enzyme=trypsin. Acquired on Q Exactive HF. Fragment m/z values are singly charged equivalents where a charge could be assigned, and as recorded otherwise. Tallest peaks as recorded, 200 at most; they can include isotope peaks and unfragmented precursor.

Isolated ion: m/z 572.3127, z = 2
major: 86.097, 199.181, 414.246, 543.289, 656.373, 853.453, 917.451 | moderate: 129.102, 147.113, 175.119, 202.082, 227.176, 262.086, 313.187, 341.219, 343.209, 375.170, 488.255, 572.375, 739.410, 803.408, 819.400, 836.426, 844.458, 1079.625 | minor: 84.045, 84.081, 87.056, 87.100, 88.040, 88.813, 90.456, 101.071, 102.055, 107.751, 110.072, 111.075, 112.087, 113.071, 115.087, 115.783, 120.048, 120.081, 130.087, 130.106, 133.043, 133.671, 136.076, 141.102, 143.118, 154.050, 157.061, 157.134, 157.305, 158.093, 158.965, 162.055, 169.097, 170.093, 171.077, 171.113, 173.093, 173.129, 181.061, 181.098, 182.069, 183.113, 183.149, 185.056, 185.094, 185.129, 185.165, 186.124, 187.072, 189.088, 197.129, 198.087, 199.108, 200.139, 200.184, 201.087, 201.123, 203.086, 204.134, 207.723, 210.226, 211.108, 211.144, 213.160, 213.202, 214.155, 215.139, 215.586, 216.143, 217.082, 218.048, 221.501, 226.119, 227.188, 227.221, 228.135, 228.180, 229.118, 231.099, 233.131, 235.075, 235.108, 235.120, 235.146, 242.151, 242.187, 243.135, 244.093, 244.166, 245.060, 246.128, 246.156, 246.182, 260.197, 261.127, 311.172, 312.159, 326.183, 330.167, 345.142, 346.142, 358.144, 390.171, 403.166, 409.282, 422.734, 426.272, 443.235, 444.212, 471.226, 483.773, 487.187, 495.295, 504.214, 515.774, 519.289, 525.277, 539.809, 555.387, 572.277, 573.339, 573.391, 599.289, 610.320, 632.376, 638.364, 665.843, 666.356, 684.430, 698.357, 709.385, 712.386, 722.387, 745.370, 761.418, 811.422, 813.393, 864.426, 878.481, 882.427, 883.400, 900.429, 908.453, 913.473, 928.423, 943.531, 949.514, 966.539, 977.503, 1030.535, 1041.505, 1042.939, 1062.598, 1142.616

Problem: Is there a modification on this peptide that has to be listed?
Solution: Yes. The peptide carries the following: oxidation on M4.

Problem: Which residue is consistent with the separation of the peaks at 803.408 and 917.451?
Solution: Between the peaks lies a gap of 114.043, matching asparagine (N), for which the residue mass is 114.043.

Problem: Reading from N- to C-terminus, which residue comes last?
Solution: Arginine, symbol R.

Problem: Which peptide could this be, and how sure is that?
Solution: LLNM[+15.9949]LEAPAR 99%

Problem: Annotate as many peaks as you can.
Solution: imm L/I at 86.10; y(5) at 543.29; y(6) at 656.37; a(2) at 199.18; y(8) at 917.45; y(8)-CH4SO at 853.45; y(4) at 414.25; int. NM[+15.9949] at 262.09; y(3) at 343.21; b(2) at 227.18; y(7) at 803.41; y(7)-CH4SO at 739.41; y(1) at 175.12; b(3) at 341.22; int. LNM[+15.9949] at 375.17; b(4) at 488.26; int. LE-CO at 215.14; imm N at 87.06; y(3)-NH3 at 326.18; imm L/I+i at 87.10; a(2)+i at 200.18; int. LN at 228.14; y(8)-NH3 at 900.43; y(9)-CH4SO at 966.54; y(5)-H2O at 525.28; int. EA-CO at 173.09; y(9) at 1030.54; imm E at 102.06; int. EA at 201.09; int. M[+15.9949]L at 261.13; y(9)-CH4SO(2+) at 483.77; int. LE at 243.14; y(9)(2+) at 515.77; imm E-H2O at 84.05; int. NM[+15.9949]LE at 504.21; int. M[+15.9949]LE at 390.17; int. LE-CO+i at 216.14; b(4)-NH3 at 471.23; int. M[+15.9949]L-CO at 233.13; y(2) at 246.16; int. AP-CO at 141.10; y(6)-H2O at 638.36; imm R-NH3 at 112.09; int. AP at 169.10; y(1)-NH3 at 158.09; int. LN-CO at 200.14

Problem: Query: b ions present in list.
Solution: b2, b3 and b4.